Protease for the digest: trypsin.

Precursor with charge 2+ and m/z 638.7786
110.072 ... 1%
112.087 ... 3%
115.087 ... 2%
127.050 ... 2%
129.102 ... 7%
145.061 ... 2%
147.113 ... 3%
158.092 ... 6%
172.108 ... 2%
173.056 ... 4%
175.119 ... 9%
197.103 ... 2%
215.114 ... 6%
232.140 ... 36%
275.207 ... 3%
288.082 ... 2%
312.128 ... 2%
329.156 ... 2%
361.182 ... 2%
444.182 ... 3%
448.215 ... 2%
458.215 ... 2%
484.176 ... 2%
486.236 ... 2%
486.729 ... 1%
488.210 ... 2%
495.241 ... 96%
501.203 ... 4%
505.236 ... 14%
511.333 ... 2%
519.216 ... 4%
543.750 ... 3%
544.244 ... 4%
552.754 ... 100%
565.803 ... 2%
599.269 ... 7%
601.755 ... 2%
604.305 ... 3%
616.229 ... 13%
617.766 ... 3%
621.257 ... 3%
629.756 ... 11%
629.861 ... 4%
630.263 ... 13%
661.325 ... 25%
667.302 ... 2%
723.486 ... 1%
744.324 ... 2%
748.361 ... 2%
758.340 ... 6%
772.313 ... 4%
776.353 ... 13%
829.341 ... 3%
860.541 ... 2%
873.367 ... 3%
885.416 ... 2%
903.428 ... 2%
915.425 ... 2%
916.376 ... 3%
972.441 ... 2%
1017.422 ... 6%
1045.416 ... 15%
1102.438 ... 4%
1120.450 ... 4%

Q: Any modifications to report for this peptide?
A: No.

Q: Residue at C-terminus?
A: That is arginine (R).

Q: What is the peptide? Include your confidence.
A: GDDGRDGVGSEGR
Estimated probability: 99%

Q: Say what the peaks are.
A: 112.087 is immonium R-NH3 | 145.061 is a2 | 158.092 is y1-NH3 | 173.056 is b2 | 175.119 is y1 | 215.114 is y2-NH3 | 232.140 is y2 | 288.082 is b3 | 329.156 is int. DGR | 361.182 is y3 | 444.182 is int. DDGR | 448.215 is y4 | 458.215 is y9-NH3²⁺ | 484.176 is b5-NH3 | 486.236 is y10-H2O²⁺ | 486.729 is y10-NH3²⁺ | 488.210 is y5-NH3 | 495.241 is y10²⁺ | 501.203 is b5 | 505.236 is y5 | 543.750 is y11-H2O²⁺ | 544.244 is y11-NH3²⁺ | 552.754 is y11²⁺ | 601.755 is y12-NH3²⁺ | 604.305 is y6 | 616.229 is b6 | 630.263 is precursor-NH3²⁺ | 661.325 is y7 | 758.340 is y8-H2O | 776.353 is y8 | 829.341 is b9 | 915.425 is y9-NH3 | 916.376 is b10 | 972.441 is y10-NH3 | 1017.422 is a11 | 1045.416 is b11 | 1102.438 is b12

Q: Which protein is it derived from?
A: Collagen alpha-3(VI) chain (Col6a3, E9PWQ3), residues 2291 to 2303.

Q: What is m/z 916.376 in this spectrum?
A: m/z 916.376 corresponds to b10, i.e. the first 10 residues (GDDGRDGVGS), charge 1+.

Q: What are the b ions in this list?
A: b2, b3, b5, b6, b9, b10, b11 and b12.